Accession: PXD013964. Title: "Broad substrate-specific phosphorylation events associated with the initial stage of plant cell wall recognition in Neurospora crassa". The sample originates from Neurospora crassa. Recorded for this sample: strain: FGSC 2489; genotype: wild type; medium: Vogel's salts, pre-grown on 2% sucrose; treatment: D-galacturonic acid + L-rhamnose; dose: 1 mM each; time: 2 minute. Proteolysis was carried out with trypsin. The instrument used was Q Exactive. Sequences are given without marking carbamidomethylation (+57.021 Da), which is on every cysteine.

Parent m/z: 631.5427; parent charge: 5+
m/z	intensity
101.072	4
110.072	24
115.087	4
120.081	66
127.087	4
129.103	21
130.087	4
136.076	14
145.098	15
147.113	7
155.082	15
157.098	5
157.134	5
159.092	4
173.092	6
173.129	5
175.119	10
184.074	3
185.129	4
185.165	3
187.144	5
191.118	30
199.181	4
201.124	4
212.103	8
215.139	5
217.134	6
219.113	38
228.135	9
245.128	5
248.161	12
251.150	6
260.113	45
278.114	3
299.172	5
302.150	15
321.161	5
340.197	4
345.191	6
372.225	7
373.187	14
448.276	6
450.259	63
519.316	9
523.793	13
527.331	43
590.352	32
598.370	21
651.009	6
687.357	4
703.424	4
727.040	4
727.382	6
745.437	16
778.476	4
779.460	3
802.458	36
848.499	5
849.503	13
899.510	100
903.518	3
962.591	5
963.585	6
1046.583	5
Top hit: TAPNKFEALAAHDALVHAHGALNTLAASLTK
ID confidence: fairly confident, 90%
Modifications: none | Monoisotopic mass: 3152.6731 Da | Backbone bonds with an ion: 7 of 30 | Protein match: fumarate hydratase (tca-14, Q7S3Z6) | Species: Neurospora crassa
Assignments:
110.07 immonium H
120.08 immonium F
129.10 y1-H2O
130.09 y1-NH3
145.10 a2
147.11 y1
155.08 b2-H2O
173.09 b2
248.16 y2
299.17 internal ALN
340.20 internal PNK
448.28 y4
519.32 y5
590.35 y6
802.46 y16(2+)